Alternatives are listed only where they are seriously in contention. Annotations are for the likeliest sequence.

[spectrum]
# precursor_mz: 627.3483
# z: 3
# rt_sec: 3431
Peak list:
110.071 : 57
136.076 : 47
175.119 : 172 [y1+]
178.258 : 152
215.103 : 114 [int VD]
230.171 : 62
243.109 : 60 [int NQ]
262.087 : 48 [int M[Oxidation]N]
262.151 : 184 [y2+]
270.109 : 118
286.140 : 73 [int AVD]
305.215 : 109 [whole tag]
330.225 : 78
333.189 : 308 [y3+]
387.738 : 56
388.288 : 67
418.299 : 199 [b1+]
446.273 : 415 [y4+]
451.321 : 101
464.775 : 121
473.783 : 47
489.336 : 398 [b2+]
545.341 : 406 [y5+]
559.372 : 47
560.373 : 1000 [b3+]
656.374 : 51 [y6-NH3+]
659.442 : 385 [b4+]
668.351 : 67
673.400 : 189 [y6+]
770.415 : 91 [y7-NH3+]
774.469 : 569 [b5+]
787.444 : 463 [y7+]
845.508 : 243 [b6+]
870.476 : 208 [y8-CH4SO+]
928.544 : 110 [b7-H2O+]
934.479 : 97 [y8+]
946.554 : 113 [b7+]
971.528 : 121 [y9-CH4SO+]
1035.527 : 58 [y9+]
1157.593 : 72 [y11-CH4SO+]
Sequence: [TMTpro]-LAAVDATM[Oxidation]NQVLASR
Match confidence: confident
Modified residues: a TMTpro tag on the N-terminus and oxidation on M8; Formula: C73[13C]7H139N21[15N]2O26S; Calculated mass: 1879.0158 Da; Protein match: Protein disulfide-isomerase A6 (Pdia6, Q3TML0); Position in protein: 222-236; Order taken from the database: none

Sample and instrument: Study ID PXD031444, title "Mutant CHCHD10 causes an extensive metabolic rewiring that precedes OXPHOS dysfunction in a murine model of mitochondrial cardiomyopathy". The sample comes from Mus musculus. The sample: material: heart. Proteolytic enzyme: trypsin. Which instrument and fragmentation? Orbitrap Fusion Lumos and HCD.